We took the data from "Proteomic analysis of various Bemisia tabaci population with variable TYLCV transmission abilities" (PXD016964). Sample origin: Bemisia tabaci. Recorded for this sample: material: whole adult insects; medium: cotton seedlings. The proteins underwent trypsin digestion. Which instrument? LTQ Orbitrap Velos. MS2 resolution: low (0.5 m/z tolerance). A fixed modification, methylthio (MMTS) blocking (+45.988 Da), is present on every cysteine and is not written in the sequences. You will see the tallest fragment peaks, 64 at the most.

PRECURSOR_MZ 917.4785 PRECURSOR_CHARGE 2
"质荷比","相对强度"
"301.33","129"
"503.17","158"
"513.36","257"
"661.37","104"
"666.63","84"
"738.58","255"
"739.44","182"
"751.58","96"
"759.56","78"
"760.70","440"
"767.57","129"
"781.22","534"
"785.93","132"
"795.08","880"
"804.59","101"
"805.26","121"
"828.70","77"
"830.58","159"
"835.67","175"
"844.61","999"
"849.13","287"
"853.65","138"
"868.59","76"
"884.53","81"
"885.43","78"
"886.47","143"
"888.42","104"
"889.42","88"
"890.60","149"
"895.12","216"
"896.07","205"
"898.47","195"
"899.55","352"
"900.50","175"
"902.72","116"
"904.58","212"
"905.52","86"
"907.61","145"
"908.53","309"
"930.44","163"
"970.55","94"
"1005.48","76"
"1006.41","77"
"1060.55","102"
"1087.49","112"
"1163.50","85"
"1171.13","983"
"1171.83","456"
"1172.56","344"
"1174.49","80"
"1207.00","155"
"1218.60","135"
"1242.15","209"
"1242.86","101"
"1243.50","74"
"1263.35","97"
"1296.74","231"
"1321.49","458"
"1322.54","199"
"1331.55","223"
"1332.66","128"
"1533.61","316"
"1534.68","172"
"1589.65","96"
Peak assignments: b15++ 844.61 | b14++ 795.08 | b11 1321.49 | y14 1533.61 | p-H2O++ 908.53 | y15++ 849.13 | y5 513.36 | y12 1331.55 | y8 904.58 | b11 M+1 1322.54 | y14 M+1 1534.68 | b8 930.44 | b4 503.17 | y11 1218.60 | y14++ 767.57 | y12 M+1 1332.66 | b11++ 661.37 | y9 1060.55 | y8 M+1 905.52 | b10 1174.49
Ranking:
1. HYSDLSARPFFPGLVK, probable
Elemental formula: C87H128N22O22 | Calculated mass: 1832.9574 Da | Mass error: -8.1 ppm | Matched intensity: 40% | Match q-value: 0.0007 | Source protein: Nucleoside diphosphate kinase (BEMITA_LOCUS9747, A0A9P0AE04) | Residues: 52-67 | Protein's organism: Bemisia tabaci | Precursor neutral mass: 1832.942 Da | Residues the ladder does not order: S3-D4, S6-A7, P9-F10, P12-L14